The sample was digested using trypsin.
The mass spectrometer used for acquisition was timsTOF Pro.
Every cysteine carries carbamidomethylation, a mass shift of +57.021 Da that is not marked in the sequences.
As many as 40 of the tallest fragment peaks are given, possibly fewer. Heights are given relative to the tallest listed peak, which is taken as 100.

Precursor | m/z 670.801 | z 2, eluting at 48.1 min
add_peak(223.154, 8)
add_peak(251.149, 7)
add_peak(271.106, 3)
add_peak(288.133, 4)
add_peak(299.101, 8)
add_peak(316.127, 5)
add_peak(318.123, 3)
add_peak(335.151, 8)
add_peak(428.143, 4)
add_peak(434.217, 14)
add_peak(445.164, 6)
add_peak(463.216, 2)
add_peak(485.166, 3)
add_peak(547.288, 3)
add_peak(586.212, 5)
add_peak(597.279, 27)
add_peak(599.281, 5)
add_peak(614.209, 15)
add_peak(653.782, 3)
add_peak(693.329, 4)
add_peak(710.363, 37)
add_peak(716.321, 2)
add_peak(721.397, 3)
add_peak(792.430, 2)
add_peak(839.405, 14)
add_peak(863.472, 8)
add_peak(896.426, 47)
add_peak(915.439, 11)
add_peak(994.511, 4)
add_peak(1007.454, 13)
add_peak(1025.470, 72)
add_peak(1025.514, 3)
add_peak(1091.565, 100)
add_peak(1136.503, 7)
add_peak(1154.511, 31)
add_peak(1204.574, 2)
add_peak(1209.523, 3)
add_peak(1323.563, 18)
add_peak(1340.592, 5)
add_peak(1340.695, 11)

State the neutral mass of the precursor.
With 1.00728 as the proton mass, (m/z − 1.00728) × 2 = 1339.587 Da.

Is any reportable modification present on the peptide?
No, nothing to report.

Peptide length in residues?
Its length is 10 residues.

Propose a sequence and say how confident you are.
WEEGELYVCR - secure, 99%

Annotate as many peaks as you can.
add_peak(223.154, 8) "unknown"
add_peak(251.149, 7) "unknown"
add_peak(271.106, 3) "unknown"
add_peak(288.133, 4) "a2"
add_peak(299.101, 8) "unknown"
add_peak(316.127, 5) "b2"
add_peak(318.123, 3) "y2-NH3"
add_peak(335.151, 8) "y2"
add_peak(428.143, 4) "unknown"
add_peak(434.217, 14) "y3"
add_peak(445.164, 6) "unknown"
add_peak(463.216, 2) "internal-GELY"
add_peak(485.166, 3) "unknown"
add_peak(547.288, 3) "unknown"
add_peak(586.212, 5) "unknown"
add_peak(597.279, 27) "y4"
add_peak(599.281, 5) "unknown"
add_peak(614.209, 15) "unknown"
add_peak(653.782, 3) "unknown"
add_peak(693.329, 4) "unknown"
add_peak(710.363, 37) "y5"
add_peak(716.321, 2) "unknown"
add_peak(721.397, 3) "unknown"
add_peak(792.430, 2) "unknown"
add_peak(839.405, 14) "y6"
add_peak(863.472, 8) "unknown"
add_peak(896.426, 47) "y7"
add_peak(915.439, 11) "unknown"
add_peak(994.511, 4) "unknown"
add_peak(1007.454, 13) "y8-H2O"
add_peak(1025.470, 72) "y8"
add_peak(1025.514, 3) "unknown"
add_peak(1091.565, 100) "unknown"
add_peak(1136.503, 7) "y9-H2O"
add_peak(1154.511, 31) "y9"
add_peak(1204.574, 2) "unknown"
add_peak(1209.523, 3) "unknown"
add_peak(1323.563, 18) "unknown"
add_peak(1340.592, 5) "parent"
add_peak(1340.695, 11) "unknown"
Likely interfering peptide: HIPMAALQTGFR (2+, m/z 671.36): b2 251.149, y6 721.397, y7 792.430, y8 863.472, y9 994.511, y10 1091.565